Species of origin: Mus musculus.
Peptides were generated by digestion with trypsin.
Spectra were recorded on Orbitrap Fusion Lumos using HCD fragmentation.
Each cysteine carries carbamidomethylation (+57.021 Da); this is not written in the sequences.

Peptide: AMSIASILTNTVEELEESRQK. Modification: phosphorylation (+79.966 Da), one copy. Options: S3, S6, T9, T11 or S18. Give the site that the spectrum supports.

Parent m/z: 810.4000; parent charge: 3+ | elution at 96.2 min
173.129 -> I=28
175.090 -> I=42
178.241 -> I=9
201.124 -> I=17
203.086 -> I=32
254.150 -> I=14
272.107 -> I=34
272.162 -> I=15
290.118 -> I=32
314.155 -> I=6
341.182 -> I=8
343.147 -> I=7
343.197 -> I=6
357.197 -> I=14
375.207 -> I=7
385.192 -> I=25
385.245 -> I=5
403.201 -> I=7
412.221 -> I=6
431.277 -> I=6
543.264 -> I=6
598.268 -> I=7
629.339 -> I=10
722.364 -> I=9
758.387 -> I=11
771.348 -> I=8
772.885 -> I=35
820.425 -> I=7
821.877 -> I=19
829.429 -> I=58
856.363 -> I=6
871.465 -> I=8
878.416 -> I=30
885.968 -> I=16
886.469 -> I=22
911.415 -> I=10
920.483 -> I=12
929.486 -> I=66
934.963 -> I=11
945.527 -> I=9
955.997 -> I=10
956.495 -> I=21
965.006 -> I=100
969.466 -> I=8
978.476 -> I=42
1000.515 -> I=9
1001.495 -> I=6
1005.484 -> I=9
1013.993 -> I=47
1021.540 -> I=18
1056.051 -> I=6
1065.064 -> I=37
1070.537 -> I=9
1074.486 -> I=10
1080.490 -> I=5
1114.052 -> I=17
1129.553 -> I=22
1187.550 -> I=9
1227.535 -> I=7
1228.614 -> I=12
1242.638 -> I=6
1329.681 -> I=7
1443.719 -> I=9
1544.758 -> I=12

AMSIASILTNTVEELEES[Phospho]RQK, with S18 as the site. Fits S18, not T11: y4 at 598.268, y6 at 856.363 and y9 at 1227.535. Judged by y4 at 598.268, y12 2+ at 771.348 and y9 at 1227.535, the fit is to S18 and not to T9. It is S18, and not S6, that fits y13 2+ at 821.877, y14 2+ at 878.416 and y15 2+ at 934.963.

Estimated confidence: secure, 99%
Marked peaks: y3 (431.277) | y4 (598.268) | y6 (856.363) | y9 (1227.535) | y12 2+ (771.348) | y13 2+ (821.877) | y14 2+ (878.416) | y15 2+ (934.963) | y16 2+ (978.476) | y17 2+ (1013.993) | y18 2+ (1070.537) | y19 2+ (1114.052) | b2 (203.086) | b3 (290.118) | b4 (403.201) | y5-H3PO4 (629.339) | y6-H3PO4 (758.387) | y7-H3PO4 (871.465) | y8-H3PO4 (1000.515) | y8-H2O (1080.490) | y9-H3PO4 (1129.553) | y10-H3PO4 (1228.614) | y11-H3PO4 (1329.681) | y12-H3PO4 2+ (722.364) | y13-H3PO4 (1544.758) | y13-H3PO4 2+ (772.885) | y14-H3PO4 2+ (829.429) | y15-H3PO4 2+ (885.968) | y16-H3PO4 2+ (929.486) | y16-H2O 2+ (969.466) | y17-H3PO4 2+ (965.006) | y17-NH3 2+ (1005.484) | y18-H3PO4 2+ (1021.540) | y19-H3PO4 2+ (1065.064) | b3-H2O (272.107) | b4-H2O (385.192) | b6-H2O (543.264) | b14-NH3 (1443.719) | a2 (175.090) | a4 (375.207) | SI-CO internal (173.129) | SI internal (201.124) | SIA-H2O internal (254.150) | SIA internal (272.162) | IASI internal (385.245) | y15-H3PO4 2+ 13C (886.469)